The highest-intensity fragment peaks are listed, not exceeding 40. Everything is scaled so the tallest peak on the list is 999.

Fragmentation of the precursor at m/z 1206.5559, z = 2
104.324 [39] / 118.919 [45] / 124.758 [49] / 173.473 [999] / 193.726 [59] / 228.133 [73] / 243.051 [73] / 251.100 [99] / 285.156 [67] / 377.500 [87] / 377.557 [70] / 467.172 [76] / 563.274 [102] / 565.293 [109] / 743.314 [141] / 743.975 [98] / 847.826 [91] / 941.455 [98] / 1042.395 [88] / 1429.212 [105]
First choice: VQGLQGSGDDTALNDVVLYC[Carbamidomethyl]C[Carbamidomethyl]K
Est. probability: 60%
Observed mass: 2411.097 Da
Peak identities:
* 743.314 = y5
* 941.455 = y7
* 467.172 = y3
* 228.133 = b2
* 285.156 = b3

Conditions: Organism of origin: Labeo rohita. Conditions of this sample: material: intestine tissue; treatment: vehicle (PBS injection); time: 48 hours post infection. The protease used was trypsin. Which instrument and fragmentation? Orbitrap Fusion and HCD.